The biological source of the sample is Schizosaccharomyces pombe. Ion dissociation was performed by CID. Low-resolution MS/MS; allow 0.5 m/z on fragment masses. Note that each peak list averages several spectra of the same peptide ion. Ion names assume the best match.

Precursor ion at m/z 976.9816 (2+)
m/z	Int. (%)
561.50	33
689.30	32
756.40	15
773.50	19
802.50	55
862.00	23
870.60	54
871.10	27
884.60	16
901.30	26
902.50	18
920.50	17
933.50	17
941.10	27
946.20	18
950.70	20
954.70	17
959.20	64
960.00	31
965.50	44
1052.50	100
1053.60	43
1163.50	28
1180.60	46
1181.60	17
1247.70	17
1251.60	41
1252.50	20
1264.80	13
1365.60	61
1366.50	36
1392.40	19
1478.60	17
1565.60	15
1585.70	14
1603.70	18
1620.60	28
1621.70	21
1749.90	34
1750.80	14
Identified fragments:
561.50: y5
689.30: y6
756.40: b8-NH3
773.50: b8
802.50: y7
870.60: y16++
901.30: b9
965.50: y8
1052.50: y9
1053.60: y9 13C
1163.50: y10-NH3
1180.60: y10
1181.60: y10 13C
1247.70: b12-NH3
1251.60: y11
1252.50: y11 13C
1264.80: b12
1365.60: y12
1366.50: y12 13C
1478.60: y13
1565.60: y14
1603.70: b15-NH3
1620.60: b15
1621.70: b15 13C
1749.90: b16
1750.80: b16 13C
Top hit: NVSSSLNAQSYLQDIEGK (0.99)
Share of listed intensity explained: 72%